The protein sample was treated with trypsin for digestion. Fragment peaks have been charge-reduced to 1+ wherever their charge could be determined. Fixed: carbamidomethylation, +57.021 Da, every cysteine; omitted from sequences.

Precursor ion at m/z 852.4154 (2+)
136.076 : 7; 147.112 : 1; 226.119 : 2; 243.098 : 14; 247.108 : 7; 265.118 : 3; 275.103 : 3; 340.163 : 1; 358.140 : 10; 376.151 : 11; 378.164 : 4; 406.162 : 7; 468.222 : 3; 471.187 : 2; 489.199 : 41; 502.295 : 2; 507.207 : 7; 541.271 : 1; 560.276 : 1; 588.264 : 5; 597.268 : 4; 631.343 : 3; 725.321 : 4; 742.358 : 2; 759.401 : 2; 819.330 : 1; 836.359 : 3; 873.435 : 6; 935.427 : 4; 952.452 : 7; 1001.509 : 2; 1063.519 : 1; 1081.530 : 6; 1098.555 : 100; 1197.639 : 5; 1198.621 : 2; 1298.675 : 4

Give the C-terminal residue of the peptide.
Residue: lysine (K).

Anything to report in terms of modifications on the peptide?
Yes, this peptide carries acetylation on the N-terminus.

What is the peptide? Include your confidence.
[Acetyl]-AEYTVPQNQEQQVK
Confidence: 99%

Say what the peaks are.
imm(Y)	136.076
y1	147.112
internal-PQ	226.119
b2	243.098
internal-YT-H2O	247.108
internal-YT	265.118
internal-PQN	340.163
a3	378.164
b3	406.162
internal-PQNQ	468.222
b4-H2O	489.199
y4	502.295
b4	507.207
y9-NH3^2+	541.271
b5-H2O	588.264
internal-PQNQE	597.268
y5	631.343
internal-PQNQEQ	725.321
y6-NH3	742.358
y6	759.401
y7	873.435
y8	1001.509
y9-NH3	1081.530
y9	1098.555
y10	1197.639
y11	1298.675